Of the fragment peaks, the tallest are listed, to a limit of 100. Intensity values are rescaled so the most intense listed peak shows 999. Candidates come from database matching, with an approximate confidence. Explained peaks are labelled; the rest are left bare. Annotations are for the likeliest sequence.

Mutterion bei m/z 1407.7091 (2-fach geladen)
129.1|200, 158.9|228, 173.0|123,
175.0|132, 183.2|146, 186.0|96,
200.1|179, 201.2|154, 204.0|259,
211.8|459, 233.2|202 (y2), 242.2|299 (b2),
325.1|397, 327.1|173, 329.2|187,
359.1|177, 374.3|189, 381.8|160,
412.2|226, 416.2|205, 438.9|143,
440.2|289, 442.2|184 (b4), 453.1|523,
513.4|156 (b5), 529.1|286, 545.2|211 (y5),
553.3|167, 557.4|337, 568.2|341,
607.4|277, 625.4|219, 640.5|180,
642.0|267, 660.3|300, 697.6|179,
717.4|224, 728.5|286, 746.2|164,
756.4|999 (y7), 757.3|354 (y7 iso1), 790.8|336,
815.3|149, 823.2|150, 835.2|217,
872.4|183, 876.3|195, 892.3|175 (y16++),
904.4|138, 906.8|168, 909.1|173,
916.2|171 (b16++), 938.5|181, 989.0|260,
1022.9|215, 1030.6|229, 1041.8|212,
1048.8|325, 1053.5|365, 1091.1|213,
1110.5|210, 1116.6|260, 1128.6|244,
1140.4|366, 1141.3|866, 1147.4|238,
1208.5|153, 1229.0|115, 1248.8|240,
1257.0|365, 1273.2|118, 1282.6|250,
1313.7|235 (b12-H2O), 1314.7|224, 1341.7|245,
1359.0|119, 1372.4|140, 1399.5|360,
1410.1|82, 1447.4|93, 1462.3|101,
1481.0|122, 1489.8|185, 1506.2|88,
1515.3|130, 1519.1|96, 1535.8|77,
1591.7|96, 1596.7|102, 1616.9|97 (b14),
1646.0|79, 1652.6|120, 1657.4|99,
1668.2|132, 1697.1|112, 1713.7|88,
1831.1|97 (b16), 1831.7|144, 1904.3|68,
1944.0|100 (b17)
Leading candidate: LQEAANYIESPDRETILDPNLQATL (probable)
Elemental formula: C122H196N32O44; Monoisotopic mass: 2813.4083 Da; Intensity explained: 15%; Bonds covered: 10 of 24; Source protein: Neuron navigator 1 (Nav1, Q8CH77); Residues: 1851-1875; Residues whose order the peaks leave open: L1-Q2, E3-A4, N6-E9, S10-E14, T15-I16, P19-N20, L21-A23, T24-L25

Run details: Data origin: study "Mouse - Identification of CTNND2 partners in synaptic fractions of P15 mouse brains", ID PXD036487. Species sampled: Mus musculus. The sample: strain: Swiss; material: brain synaptic membrane fraction; time: postnatal day 15. Proteolysis was carried out with trypsin. MS/MS on Orbitrap Fusion, fragmentation by HCD. The fragment scans are low resolution (about ±0.5 m/z).